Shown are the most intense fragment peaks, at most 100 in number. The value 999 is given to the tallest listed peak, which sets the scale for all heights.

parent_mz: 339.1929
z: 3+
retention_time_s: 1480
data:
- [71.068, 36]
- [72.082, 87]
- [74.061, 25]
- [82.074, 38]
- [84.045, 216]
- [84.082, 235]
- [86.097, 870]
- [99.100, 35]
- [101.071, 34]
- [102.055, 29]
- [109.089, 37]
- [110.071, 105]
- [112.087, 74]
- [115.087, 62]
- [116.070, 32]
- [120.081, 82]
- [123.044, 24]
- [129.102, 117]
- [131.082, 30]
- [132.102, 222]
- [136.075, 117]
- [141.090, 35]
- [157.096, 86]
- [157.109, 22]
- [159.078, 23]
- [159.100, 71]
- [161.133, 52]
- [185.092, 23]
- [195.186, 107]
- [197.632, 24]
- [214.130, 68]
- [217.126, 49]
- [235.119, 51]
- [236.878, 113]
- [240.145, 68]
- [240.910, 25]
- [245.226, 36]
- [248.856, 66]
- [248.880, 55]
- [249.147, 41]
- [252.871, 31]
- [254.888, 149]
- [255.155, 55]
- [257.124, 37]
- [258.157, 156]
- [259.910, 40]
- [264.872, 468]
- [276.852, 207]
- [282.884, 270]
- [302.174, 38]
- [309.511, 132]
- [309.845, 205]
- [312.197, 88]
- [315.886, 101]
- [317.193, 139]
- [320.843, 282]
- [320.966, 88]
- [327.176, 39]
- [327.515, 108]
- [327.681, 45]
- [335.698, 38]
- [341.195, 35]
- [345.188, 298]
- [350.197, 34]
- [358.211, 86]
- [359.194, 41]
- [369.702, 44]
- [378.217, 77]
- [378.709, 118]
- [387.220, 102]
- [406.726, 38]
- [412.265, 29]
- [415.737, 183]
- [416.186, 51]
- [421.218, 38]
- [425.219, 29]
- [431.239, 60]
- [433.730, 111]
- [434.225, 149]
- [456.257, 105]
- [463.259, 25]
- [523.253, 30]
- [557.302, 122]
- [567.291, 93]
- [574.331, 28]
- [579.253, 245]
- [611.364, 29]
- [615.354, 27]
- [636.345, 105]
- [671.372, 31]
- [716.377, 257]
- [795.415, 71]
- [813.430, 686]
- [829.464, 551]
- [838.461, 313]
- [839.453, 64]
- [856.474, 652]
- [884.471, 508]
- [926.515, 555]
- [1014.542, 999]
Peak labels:
m/z 132.102: y(1) +L
m/z 574.331: y(5)
m/z 258.157: b(2) +RT
m/z 345.188: b(3) +S
m/z 350.197: b(6)^2+ +PTR
m/z 378.709: b(7)^2+ +G
m/z 884.471: b(8) +Q
m/z 456.257: y(4)-17
m/z 557.302: y(5)-17
m/z 327.681: y(6)-17^2+
m/z 240.145: b(2)-18
m/z 327.176: b(3)-18
m/z 425.219: b(4)-17
m/z 341.195: b(6)-18^2+
m/z 369.702: b(7)-18^2+
m/z 433.730: b(8)-18^2+
m/z 434.225: b(8)-17^2+
m/z 317.193: a(3)
m/z 856.474: a(8)
m/z 74.061: Imm-T
m/z 84.045: Imm-Q-17
m/z 86.097: Imm-L/I
m/z 101.071: Imm-Q
m/z 112.087: Imm-R-17
Leading candidate: RTSPTRGQL
Probability: 99%
Modifications: none
Matched intensity: 31%
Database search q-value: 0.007
Source protein: Neurobeachin-like protein 1 (NBEAL1, Q6ZS30)
Position in protein: 1119-1127
Residues whose order the peaks leave open: R1-T2, T5-R6

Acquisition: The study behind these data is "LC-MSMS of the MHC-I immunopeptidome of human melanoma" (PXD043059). The sample analysed here came from Homo sapiens. Conditions of this sample: extract: MHC class I immunoprecipitated peptides. The peptides were analyzed without enzymatic digestion. Instrument for these spectra: orbitrap.